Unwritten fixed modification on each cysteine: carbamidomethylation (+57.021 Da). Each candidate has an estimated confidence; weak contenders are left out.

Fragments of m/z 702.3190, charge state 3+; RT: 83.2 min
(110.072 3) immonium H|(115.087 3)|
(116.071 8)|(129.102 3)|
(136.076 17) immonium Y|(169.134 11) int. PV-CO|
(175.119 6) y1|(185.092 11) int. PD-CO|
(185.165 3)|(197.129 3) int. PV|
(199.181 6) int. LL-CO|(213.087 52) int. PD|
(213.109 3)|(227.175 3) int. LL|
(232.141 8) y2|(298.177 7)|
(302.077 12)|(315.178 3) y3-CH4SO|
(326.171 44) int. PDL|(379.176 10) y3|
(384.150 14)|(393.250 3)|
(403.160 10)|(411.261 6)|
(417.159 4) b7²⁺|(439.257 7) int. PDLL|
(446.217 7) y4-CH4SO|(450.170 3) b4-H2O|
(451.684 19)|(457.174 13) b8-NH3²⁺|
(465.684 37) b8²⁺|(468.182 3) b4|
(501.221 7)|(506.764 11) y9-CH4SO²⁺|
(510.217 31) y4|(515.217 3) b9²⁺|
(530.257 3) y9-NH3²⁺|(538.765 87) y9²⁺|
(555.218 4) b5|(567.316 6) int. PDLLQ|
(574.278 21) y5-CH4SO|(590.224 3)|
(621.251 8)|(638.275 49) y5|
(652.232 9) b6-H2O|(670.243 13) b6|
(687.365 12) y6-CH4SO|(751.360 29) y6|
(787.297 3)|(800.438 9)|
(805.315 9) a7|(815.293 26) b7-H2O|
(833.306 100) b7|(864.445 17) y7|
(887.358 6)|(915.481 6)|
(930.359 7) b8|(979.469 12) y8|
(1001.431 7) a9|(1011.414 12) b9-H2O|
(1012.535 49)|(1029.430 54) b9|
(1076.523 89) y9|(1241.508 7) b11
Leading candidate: ENSHSDYPVPDLLQMM[Oxidation]GR 95%
Modified residues: oxidation on M16 | Formula: C88H137N25O31S2 | Precursor mass error: -0.1 ppm

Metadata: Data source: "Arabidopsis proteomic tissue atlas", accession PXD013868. The specimen is from Arabidopsis thaliana. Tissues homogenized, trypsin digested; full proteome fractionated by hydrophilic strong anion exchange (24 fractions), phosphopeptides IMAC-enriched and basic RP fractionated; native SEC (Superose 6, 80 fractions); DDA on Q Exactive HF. Experimental condition: strain: Columbia-0; genotype: wild type. The proteins underwent trypsin digestion. Instrument: Q Exactive HF; fragmentation: HCD.